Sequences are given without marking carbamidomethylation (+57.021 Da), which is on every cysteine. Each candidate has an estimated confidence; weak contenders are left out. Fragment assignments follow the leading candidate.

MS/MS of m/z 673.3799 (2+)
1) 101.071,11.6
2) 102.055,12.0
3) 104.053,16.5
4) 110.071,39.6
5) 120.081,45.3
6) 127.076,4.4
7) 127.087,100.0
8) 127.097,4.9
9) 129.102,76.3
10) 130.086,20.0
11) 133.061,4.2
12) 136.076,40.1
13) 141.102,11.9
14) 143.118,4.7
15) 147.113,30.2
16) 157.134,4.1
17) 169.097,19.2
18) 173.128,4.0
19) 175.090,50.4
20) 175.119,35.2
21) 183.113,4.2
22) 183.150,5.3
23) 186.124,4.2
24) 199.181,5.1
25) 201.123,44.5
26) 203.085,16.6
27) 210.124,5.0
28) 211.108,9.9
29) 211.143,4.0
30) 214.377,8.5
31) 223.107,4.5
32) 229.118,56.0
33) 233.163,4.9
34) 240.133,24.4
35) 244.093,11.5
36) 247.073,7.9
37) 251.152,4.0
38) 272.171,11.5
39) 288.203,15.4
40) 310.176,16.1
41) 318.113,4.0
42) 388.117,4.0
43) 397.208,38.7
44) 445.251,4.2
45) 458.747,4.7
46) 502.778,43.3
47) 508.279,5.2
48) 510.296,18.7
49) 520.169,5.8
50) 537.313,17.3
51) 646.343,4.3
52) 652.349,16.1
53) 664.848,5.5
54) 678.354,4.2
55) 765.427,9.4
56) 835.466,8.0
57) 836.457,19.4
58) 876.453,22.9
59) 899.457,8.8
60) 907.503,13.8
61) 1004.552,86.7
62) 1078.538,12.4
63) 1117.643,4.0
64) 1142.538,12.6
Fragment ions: 147.113: y(1) +K, 537.313: y(4) +AYR, 652.349: y(5) +D, 765.427: y(6) +I, 836.457: y(7) +A, 907.503: y(8) +A, 1004.552: y(9) +P, 502.778: y(9)(2+), 1117.643: y(10) +I, 229.118: b(2) +EV, 510.296: b(5) +IPA, 129.102: y(1)-18, 130.086: y(1)-17, 445.251: y(8)-18(2+), 211.108: b(2)-18, 102.055: a(1), 201.123: a(2), 240.133: internal PAA, 136.076: immonium Y
Peptide matches:
- EVIPAAIDAYRK (confidence 99%)
Molecular formula: C61H100N16O18
Calculated monoisotopic mass: 1344.7402 Da
Bonds covered: 8 of 11
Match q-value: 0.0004
Source protein: V-type proton ATPase subunit E (DPMN_054015, A0A9D4HSQ5)
Taxon: Dreissena polymorpha

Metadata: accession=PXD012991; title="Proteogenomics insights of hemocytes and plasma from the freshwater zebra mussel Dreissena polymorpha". The sample was sourced from Dreissena polymorpha. Digestion was done with trypsin. MS instrument: Q Exactive.